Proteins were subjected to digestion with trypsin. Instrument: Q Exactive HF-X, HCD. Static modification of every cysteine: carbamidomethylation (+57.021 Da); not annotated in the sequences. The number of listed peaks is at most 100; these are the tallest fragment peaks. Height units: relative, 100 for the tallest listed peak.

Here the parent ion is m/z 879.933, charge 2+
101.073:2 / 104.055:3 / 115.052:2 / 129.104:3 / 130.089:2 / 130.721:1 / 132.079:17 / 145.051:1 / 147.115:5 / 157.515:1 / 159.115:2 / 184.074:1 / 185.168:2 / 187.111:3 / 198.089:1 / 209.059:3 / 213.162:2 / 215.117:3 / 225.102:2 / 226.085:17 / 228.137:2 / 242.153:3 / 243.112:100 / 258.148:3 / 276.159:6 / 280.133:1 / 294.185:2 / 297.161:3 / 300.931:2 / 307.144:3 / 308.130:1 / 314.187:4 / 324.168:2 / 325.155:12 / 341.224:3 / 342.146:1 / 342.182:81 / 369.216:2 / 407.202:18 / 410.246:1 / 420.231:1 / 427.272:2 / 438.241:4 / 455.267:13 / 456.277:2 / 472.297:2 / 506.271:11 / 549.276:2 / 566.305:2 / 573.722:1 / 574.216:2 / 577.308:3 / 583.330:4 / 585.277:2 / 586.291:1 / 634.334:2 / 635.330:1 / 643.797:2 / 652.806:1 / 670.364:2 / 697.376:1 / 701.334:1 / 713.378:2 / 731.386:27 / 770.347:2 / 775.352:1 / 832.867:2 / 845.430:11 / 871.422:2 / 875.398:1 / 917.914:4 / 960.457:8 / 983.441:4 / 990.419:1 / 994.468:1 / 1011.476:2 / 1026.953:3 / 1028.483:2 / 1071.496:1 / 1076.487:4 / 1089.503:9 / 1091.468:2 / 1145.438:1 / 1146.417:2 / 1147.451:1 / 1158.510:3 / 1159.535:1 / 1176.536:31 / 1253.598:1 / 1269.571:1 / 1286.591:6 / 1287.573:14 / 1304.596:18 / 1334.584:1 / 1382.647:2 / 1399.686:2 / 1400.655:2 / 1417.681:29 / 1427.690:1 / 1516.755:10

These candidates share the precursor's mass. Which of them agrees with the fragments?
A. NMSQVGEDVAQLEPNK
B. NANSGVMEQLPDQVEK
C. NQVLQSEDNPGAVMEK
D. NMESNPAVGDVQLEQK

Select C (NQVLQSEDNPGAVMEK).

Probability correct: 99%
Peak identities: 243.112 b2, 342.182 b3, 1176.536 y11, 1417.681 y13, 731.386 y7, 1304.596 y12, 407.202 y3, 226.085 b2-NH3, 1287.573 y12-NH3, 455.267 b4, 325.155 b3-NH3, 845.430 y8, 506.271 y4, 1516.755 y14, 1089.503 y10, 960.457 y9, 276.159 y2, 1286.591 y12-H2O, 147.115 y1, 438.241 b4-NH3, 583.330 b5, 314.187 a3, 577.308 y5, 341.224 internal QVL, 129.104 y1-H2O, 104.055 imm. M, 258.148 y2-H2O, 242.153 internal LQ, 215.117 a2, 585.277 internal PGAVME, 643.797 y12-H2O^2, 634.334 y6, 566.305 b5-NH3, 213.162 internal VL, 228.137 internal QV, 101.073 imm. Q, 324.168 b3-H2O, 130.089 y1-NH3, 185.168 internal VL-CO, 670.364 b6, 1028.483 b9, 225.102 b2-H2O, 871.422 precursor-NH3^2, 1400.655 y13-NH3, 427.272 a4, 713.378 y7-H2O, 1253.598 b12, 652.806 y12^2, 1071.496 y10-H2O